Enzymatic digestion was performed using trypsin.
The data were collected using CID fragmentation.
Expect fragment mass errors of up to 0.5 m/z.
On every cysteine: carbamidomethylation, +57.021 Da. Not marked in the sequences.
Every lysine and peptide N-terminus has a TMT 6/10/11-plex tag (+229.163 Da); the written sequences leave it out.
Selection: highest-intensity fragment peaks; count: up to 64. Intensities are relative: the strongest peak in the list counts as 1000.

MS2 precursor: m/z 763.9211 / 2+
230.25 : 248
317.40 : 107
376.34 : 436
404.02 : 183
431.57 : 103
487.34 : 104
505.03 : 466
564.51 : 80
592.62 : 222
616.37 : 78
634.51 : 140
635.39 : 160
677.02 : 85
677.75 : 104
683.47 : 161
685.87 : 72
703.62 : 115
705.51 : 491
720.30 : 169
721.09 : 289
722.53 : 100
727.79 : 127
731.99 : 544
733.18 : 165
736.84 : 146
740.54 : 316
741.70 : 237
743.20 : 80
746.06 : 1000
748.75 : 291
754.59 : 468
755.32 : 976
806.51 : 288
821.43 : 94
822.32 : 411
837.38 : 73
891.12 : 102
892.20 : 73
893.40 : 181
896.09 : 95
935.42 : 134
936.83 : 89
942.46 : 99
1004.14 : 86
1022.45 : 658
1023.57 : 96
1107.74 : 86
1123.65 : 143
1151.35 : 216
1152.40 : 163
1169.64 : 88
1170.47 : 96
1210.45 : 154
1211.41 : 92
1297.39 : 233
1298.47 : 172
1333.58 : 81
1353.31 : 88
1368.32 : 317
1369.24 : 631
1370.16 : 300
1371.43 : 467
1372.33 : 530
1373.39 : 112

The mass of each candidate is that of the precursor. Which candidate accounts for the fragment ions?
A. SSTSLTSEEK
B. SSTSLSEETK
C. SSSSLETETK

A

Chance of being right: 99%
Ions assigned:
- y4, 721.09
- y5, 822.32
- y6, 935.42
- y7, 1022.45
- y8, 1123.65
- y9, 1210.45
- b2, 404.02
- b5, 705.51
- b6, 806.51
- b7, 893.40
- b9, 1151.35
- y3-H2O, 616.37
- y1 or a2, 376.34
- b3-H2O or y2-H2O, 487.34
- y2 or b3, 505.03
- precursor-H2O++, 754.59
- y7 iso1, 1023.57
- b9 iso1, 1152.40
- y9 iso1, 1211.41